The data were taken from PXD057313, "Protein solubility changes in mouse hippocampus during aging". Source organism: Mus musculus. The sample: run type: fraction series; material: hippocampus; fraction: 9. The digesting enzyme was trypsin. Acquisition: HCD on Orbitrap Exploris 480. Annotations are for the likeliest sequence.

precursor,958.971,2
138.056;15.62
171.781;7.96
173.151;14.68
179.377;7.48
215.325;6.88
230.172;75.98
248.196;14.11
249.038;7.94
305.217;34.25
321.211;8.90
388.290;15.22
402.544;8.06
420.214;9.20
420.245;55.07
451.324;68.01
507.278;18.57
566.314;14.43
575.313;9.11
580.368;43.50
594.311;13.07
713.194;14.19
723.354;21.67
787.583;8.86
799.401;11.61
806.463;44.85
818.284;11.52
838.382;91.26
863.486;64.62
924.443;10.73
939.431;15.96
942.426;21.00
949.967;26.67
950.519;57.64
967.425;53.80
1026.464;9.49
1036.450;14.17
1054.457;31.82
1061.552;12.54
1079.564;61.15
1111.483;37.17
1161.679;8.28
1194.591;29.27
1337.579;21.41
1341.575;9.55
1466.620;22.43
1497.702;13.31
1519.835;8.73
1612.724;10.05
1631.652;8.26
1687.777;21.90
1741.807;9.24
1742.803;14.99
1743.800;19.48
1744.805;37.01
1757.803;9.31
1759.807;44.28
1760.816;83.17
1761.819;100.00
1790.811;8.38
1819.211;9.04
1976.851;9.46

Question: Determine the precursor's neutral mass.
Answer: The value is 1915.927 Da, the product of (m/z − 1.00728) and 2.

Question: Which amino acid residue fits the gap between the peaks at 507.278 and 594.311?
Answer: The gap amounts to 87.033; the matching residue is serine (S) at residue mass 87.032.

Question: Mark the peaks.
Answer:
451.324 y1 +K(+304.21)
580.368 y2 +E
806.463 y4 +PE
863.486 y5 +G
950.519 y6 +S
1079.564 y7 +E
1194.591 y8 +D
1497.702 y11 +SSE
420.245 b1 +(+304.21)-D
507.278 b2 +S
594.311 b3 +S
723.354 b4 +E
838.382 b5 +D
967.425 b6 +E
1054.457 b7 +S
1111.483 b8 +G
1337.579 b10 +PE
1466.620 b11 +E
1061.552 y7-H2O
1036.450 b7-H2O
566.314 a3
939.431 a6
1026.464 a7
949.967 prec-H2O^2
305.217 cleaved tag

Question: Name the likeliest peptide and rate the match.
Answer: (+304.21)-DSSEDESGPEEK(+304.21), probability 0.99

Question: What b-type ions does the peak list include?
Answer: b1, b2, b3, b4, b5, b6, b7, b8, b10 and b11.

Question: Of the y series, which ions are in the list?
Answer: y1, y2, y4, y5, y6, y7, y8 and y11.

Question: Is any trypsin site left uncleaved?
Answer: Count: 0.